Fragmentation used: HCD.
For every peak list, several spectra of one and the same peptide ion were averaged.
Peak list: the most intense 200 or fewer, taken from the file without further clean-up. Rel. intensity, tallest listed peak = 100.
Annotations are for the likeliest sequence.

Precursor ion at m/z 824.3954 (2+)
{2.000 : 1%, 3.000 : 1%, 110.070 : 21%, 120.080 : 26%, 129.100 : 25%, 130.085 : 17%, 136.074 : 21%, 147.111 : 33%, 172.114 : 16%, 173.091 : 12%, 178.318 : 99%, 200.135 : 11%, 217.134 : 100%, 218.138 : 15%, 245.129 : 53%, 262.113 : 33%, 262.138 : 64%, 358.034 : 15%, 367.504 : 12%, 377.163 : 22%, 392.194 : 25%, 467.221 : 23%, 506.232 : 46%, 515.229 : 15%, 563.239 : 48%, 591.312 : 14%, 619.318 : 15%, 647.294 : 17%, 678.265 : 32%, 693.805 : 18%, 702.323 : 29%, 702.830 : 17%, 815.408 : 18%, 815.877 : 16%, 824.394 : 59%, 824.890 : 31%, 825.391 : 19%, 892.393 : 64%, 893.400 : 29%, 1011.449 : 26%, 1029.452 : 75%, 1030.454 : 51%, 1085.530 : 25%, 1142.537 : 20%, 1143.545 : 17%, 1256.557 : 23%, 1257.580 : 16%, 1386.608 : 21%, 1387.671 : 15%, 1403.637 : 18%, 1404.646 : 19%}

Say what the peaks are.
imm. H = 110.07; imm. F = 120.08; y1-H2O+ = 129.10; y1-NH3+ = 130.09; y1+ = 147.11; a2+ = 217.13; a2+ iso1 = 218.14; b2+ = 245.13; int FN = 262.11; y2+ = 262.14; y3+ = 377.16; b3+ = 392.19; int HTLD = 467.22; b4+ = 506.23; y8++ = 515.23; y4+ = 563.24; b5+ = 619.32; y5+ = 678.27; y11++ = 702.32; y11++ iso1 = 702.83; parent-NH3++ = 815.88; parent++ = 824.39; parent++ iso1 = 824.89; parent++ iso2 = 825.39; y7+ = 892.39; y7+ iso1 = 893.40; y8-H2O+ = 1011.45; y8+ = 1029.45; y8+ iso1 = 1030.45; b9+ = 1085.53; y9+ = 1142.54; y9+ iso1 = 1143.55; y11+ = 1403.64; y11+ iso1 = 1404.65

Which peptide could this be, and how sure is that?
MLFNIHTLDWDDK (prob. 0.99)

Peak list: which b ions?
b2, b3, b4, b5 and b9.